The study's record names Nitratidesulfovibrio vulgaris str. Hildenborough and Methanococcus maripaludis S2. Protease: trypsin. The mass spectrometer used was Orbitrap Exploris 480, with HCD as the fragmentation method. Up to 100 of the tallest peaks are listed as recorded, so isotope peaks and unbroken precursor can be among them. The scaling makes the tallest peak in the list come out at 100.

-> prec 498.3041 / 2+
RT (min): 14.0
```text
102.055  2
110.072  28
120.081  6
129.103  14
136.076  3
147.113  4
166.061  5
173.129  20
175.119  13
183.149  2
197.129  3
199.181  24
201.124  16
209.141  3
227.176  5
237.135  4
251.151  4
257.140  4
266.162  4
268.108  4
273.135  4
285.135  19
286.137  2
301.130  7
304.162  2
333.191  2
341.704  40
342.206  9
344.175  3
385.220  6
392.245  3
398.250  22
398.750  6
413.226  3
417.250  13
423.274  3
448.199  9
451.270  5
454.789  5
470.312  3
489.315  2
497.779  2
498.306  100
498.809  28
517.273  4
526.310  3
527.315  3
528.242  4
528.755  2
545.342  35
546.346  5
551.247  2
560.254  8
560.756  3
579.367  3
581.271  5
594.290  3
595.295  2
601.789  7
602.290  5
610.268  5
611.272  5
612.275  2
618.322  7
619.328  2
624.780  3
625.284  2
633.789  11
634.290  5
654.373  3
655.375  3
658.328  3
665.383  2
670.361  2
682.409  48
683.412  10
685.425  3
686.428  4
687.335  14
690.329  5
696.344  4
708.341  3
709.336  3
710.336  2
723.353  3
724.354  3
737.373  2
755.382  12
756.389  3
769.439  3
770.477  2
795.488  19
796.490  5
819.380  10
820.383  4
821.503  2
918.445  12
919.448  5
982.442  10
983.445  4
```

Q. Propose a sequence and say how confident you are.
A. SLIHKIER
Certainty: 99%

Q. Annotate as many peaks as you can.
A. 102.06 (immonium E), 110.07 (immonium H), 173.13 (a2), 175.12 (y1), 199.18 (LI-CO internal), 201.12 (b2), 227.18 (LI internal), 251.15 (IH internal), 266.16 (HK internal), 304.16 (y2), 333.19 (y5-NH3++), 341.70 (y5++), 342.21 (y5++ isotope), 398.25 (y6++), 398.75 (y6++ isotope), 417.25 (y3), 423.27 (a4), 451.27 (b4), 454.79 (y7++), 498.31 (prec++), 498.81 (prec++ isotope), 545.34 (y4), 546.35 (y4 isotope), 579.37 (b5), 665.38 (y5-NH3), 682.41 (y5), 683.41 (y5 isotope), 795.49 (y6), 796.49 (y6 isotope), 821.50 (b7)

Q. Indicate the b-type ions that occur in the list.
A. b2, b4, b5 and b7.

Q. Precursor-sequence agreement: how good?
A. Expected m/z 498.3035; deviation +1.3 ppm.

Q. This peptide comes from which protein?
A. Conserved hypothetical archaeal protein (MMP1646, Q6LWR1, Methanococcus maripaludis), residues 101 to 108.

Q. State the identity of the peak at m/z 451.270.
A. At m/z 451.270: b4, corresponding to the first 4 residues (SLIH), charge 1+.